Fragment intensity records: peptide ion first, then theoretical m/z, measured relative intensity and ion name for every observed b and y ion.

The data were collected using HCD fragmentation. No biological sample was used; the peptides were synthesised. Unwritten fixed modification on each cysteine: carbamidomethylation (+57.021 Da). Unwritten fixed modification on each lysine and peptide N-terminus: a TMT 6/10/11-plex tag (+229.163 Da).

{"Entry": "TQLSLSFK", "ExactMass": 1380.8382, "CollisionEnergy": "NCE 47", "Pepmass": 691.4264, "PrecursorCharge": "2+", "msms": [[331.218, 86, "b1"], [376.276, 61, "y1"], [459.276, 100, "b2"], [523.344, 29, "y2"], [572.361, 38, "b3"], [610.376, 33, "y3"], [659.393, 49, "b4"], [723.460, 10, "y4"], [772.477, 13, "b5"], [810.492, 15, "y5"], [859.509, 8, "b6"], [923.576, 5, "y6"], [1051.635, 2, "y7"]]}

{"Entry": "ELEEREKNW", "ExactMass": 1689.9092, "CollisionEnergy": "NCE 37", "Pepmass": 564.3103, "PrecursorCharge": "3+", "msms": [[205.097, 9, "y1"], [319.140, 5, "y2"], [359.213, 36, "b1"], [443.745, 15, "b5^2"], [472.297, 41, "b2"], [481.274, 23, "y5^2"], [508.267, 5, "b6^2"], [545.796, 91, "y6^2"], [601.339, 100, "b3"], [666.859, 48, "y8^2"], [730.382, 26, "b4"], [805.441, 18, "y4"], [1015.526, 4, "b6"]]}

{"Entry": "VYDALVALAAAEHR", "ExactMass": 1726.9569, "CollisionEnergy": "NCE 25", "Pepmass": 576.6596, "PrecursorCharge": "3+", "msms": [[175.119, 8, "y1"], [256.632, 1, "y4^2"], [292.151, 8, "y5^2"], [312.178, 16, "y2"], [327.670, 16, "y6^2"], [384.212, 26, "y7^2"], [419.730, 29, "y8^2"], [441.220, 18, "y3"], [469.264, 16, "y9^2"], [512.258, 45, "y4"], [525.806, 1, "y10^2"], [561.325, 3, "y11^2"], [583.295, 96, "y5"], [607.329, 5, "b3"], [654.332, 100, "y6"], [678.366, 32, "b4"], [767.416, 39, "y7"], [777.430, 4, "b13^2"], [791.450, 79, "b5"], [838.453, 39, "y8"], [890.518, 21, "b6"], [937.521, 6, "y9"], [961.556, 35, "b7"], [1074.640, 3, "b8"]]}

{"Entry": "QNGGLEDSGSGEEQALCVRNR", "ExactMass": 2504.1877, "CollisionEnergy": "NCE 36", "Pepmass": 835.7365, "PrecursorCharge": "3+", "msms": [[175.119, 19, "y1"], [272.669, 3, "y4^2"], [289.162, 8, "y2"], [352.685, 3, "y5^2"], [358.229, 20, "b1"], [409.227, 4, "y6^2"], [444.745, 4, "y7^2"], [472.272, 9, "b2"], [508.775, 23, "y8^2"], [529.293, 5, "b3"], [573.296, 18, "y9^2"], [586.315, 18, "b4"], [637.817, 1, "y10^2"], [666.328, 5, "y11^2"], [699.399, 23, "b5"], [704.362, 4, "y5"], [709.844, 4, "y12^2"], [738.355, 5, "y13^2"], [781.871, 100, "y14^2"], [817.446, 3, "y6"], [828.441, 27, "b6"], [839.384, 15, "y15^2"], [888.483, 4, "y7"], [903.905, 4, "y16^2"], [943.468, 58, "b7"], [960.447, 3, "y17^2"], [988.958, 5, "y18^2"], [1016.542, 4, "y8"], [1017.469, 12, "y19^2"], [1030.500, 11, "b8"], [1074.490, 23, "y20^2"], [1087.522, 11, "b9"], [1109.024, 4, "b19^2"], [1166.045, 20, "b20^2"], [1174.554, 53, "b10"], [1231.575, 5, "b11"], [1360.618, 9, "b12"], [1489.660, 7, "b13"], [1562.734, 3, "y14"], [1617.719, 1, "b14"], [1688.756, 1, "b15"]]}

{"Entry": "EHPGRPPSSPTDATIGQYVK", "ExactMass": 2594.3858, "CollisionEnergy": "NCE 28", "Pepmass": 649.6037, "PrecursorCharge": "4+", "msms": [[238.176, 2, "y2^2"], [319.707, 6, "y3^2"], [376.276, 68, "y1"], [383.737, 4, "y4^2"], [403.727, 8, "b5^2"], [412.247, 4, "y5^2"], [468.789, 2, "y6^2"], [475.344, 100, "y2"], [496.272, 5, "b2"], [496.586, 13, "b12^3"], [520.265, 15, "b13^3"], [553.948, 31, "b14^3"], [587.812, 2, "b9^2"], [591.642, 4, "b15^3"], [610.650, 17, "b16^3"], [638.407, 66, "y3"], [650.346, 33, "b4"], [653.336, 13, "b17^3"], [686.862, 2, "b11^2"], [707.690, 17, "b18^3"], [744.376, 20, "b12^2"], [766.466, 14, "y4"], [779.894, 32, "b13^2"], [806.447, 13, "b5"], [823.488, 42, "y5"], [830.418, 96, "b14^2"], [886.960, 44, "b15^2"], [915.471, 30, "b16^2"], [936.572, 3, "y6"], [979.500, 49, "b17^2"], [1061.032, 3, "b18^2"]]}

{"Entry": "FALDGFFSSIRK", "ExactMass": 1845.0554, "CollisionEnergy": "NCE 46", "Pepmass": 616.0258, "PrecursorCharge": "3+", "msms": [[266.692, 2, "y2^2"], [323.234, 5, "y3^2"], [366.750, 5, "y4^2"], [376.276, 87, "y1"], [377.239, 77, "b1"], [410.266, 3, "y5^2"], [448.276, 88, "b2"], [483.800, 4, "y6^2"], [532.377, 5, "y2"], [557.335, 4, "y7^2"], [561.360, 45, "b3"], [585.845, 36, "y8^2"], [643.359, 5, "y9^2"], [645.461, 2, "y3"], [676.387, 89, "b4"], [699.901, 3, "y10^2"], [732.493, 4, "y4"], [733.408, 100, "b5"], [735.419, 17, "y11^2"], [735.901, 8, "b11^2"], [819.525, 10, "y5"], [880.477, 33, "b6"], [966.593, 8, "y6"], [1027.545, 5, "b7"], [1114.577, 8, "b8"], [1170.683, 15, "y8"], [1285.710, 10, "y9"], [1314.693, 7, "b10"], [1398.794, 2, "y10"], [1469.831, 4, "y11"], [1470.794, 3, "b11"]]}

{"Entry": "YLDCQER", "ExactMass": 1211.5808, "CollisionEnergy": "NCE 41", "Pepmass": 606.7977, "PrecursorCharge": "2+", "msms": [[175.119, 100, "y1"], [304.162, 33, "y2"], [393.234, 43, "b1"], [432.220, 5, "y3"], [506.318, 28, "b2"], [592.251, 73, "y4"], [621.345, 85, "b3"], [707.278, 9, "y5"], [781.375, 16, "b4"], [820.362, 14, "y6"], [909.434, 7, "b5"]]}

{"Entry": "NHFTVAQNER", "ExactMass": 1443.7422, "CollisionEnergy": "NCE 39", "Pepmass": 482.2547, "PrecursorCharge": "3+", "msms": [[175.119, 35, "y1"], [241.140, 28, "b2^2"], [304.162, 4, "y2"], [314.674, 14, "b3^2"], [344.213, 54, "b1"], [365.198, 20, "b4^2"], [418.204, 10, "y3"], [450.250, 3, "b6^2"], [481.272, 100, "b2"], [546.263, 17, "y4"], [617.300, 55, "y5"], [628.340, 7, "b3"], [716.369, 32, "y6"], [817.416, 30, "y7"], [964.485, 2, "y8"]]}

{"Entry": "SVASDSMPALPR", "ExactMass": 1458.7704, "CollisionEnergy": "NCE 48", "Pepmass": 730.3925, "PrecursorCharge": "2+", "msms": [[175.119, 64, "y1"], [272.172, 70, "y2"], [317.202, 100, "b1"], [385.256, 8, "y3"], [416.271, 47, "b2"], [456.293, 4, "y4"], [487.308, 34, "b3"], [553.346, 26, "y5"], [574.340, 14, "b4"], [684.386, 5, "y6"], [689.367, 89, "b5"], [771.418, 38, "y7"], [776.399, 68, "b6"], [886.445, 3, "y8"], [907.439, 21, "b7"], [973.477, 4, "y9"], [1004.492, 1, "b8"], [1044.514, 3, "y10"], [1075.529, 1, "b9"], [1143.583, 3, "y11"]]}